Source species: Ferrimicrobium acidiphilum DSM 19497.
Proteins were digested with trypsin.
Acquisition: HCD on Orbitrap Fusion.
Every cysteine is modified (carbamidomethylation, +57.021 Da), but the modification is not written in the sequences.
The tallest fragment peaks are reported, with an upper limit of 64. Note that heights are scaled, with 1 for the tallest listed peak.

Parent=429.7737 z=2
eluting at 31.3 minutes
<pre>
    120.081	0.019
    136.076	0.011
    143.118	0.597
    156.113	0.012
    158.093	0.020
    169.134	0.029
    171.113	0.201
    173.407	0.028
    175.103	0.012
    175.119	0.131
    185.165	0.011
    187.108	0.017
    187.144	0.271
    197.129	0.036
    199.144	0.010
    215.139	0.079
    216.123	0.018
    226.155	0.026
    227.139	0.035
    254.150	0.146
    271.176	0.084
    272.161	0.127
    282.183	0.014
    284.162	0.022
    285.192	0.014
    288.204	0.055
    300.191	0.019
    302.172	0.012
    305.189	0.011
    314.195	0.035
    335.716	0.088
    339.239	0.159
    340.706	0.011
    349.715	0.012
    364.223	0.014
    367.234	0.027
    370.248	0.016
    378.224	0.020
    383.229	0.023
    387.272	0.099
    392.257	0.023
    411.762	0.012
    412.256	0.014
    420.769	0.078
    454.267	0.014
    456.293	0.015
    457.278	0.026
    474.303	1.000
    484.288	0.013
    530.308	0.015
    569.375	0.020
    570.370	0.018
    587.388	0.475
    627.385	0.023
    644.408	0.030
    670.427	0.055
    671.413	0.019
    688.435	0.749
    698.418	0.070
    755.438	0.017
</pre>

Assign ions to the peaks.
y1+: 175.119
y2+: 288.204
y3+: 387.272
y4+: 474.303
y5+: 587.388
y6+: 688.435
b2+: 171.113
b3+: 272.161
y1-NH3+: 158.093
y2-NH3+: 271.176
y3-NH3+: 370.248
y4-H2O+: 456.293
y4-NH3+: 457.278
y5-H2O+: 569.375
y5-H2O++: 285.192
y6-H2O+: 670.427
y6-NH3+: 671.413
y6-H2O++: 335.716
y7-H2O++: 392.257
b3-H2O+: 254.150
b4-H2O+: 367.234
b5-H2O+: 454.267
a2+: 143.118
precursor-H2O++: 420.769
SV internal: 187.108
LT-CO internal: 187.144
LT-H2O internal: 197.129
LT internal: 215.139
LSV-H2O internal: 282.183
TLS-H2O internal: 284.162
LSV internal: 300.191
TLS internal: 302.172

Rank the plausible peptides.
- GLTLSVLR - high

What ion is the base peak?
m/z 474.303 is y4+: the last 4 residues (SVLR), charge 1+.

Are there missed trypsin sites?
Zero.